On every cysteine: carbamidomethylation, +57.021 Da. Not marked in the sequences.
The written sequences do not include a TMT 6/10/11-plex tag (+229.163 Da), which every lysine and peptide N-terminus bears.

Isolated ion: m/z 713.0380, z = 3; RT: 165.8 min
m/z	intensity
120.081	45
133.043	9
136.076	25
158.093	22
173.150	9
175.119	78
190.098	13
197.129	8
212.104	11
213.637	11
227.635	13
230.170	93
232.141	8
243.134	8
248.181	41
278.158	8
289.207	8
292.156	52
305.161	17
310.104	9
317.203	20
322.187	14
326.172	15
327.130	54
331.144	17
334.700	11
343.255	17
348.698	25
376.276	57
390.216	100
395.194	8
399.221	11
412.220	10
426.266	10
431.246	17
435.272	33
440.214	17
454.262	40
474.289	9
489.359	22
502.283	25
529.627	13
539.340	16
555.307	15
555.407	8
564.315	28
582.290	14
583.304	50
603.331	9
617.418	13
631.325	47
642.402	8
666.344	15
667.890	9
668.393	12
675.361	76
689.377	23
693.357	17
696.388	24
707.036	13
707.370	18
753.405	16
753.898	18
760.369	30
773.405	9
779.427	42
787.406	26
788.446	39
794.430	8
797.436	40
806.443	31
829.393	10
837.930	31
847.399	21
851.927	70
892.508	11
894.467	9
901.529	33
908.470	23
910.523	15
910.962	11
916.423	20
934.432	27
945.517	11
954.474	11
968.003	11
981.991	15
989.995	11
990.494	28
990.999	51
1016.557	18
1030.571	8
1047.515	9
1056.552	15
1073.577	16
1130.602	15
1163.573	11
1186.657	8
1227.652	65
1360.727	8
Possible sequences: {"SNAEESSLQRLEELFR": "99%"}
Mods: only the fixed ones
Precursor error: -4.3 ppm
Share of listed intensity explained: 39%
Species: Homo sapiens
Assigned peaks:
m/z 120.081: Imm-F
m/z 158.093: y(1)-NH3
m/z 175.119: y(1)
m/z 230.170: whole tag
m/z 289.207: a(1)
m/z 305.161: y(2)-NH3
m/z 317.203: b(1)
m/z 322.187: y(2)
m/z 431.246: b(2)
m/z 435.272: y(3)
m/z 474.289: a(3)
m/z 502.283: b(3)
m/z 564.315: y(4)
m/z 603.331: a(4)
m/z 631.325: b(4)
m/z 666.344: b(10)²⁺
m/z 689.377: y(11)²⁺
m/z 693.357: y(5)
m/z 707.036: parent-H2O³⁺
m/z 707.370: parent-NH3³⁺
m/z 753.898: y(12)²⁺
m/z 760.369: b(5)
m/z 787.406: b(12)²⁺
m/z 806.443: y(6)
m/z 829.393: b(6)-H2O
m/z 847.399: b(6)
m/z 851.927: b(13)²⁺
m/z 908.470: b(14)²⁺
m/z 910.962: y(15)²⁺
m/z 916.423: b(7)-H2O
m/z 934.432: b(7)
m/z 945.517: y(7)-NH3
m/z 1047.515: b(8)
m/z 1073.577: y(8)-NH3
m/z 1186.657: y(9)-NH3
m/z 1360.727: y(11)-NH3

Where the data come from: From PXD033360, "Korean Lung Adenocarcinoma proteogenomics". The analysed material came from Homo sapiens. The sample: material: lung tissue; clinical group: never-smoker lung adenocarcinoma without EGFR or ALK alteration; extract: tryptic peptides, high-pH reversed-phase fraction, global proteome; fraction: 9. The sample was digested using trypsin. Spectra from Q Exactive, fragmentation method HCD.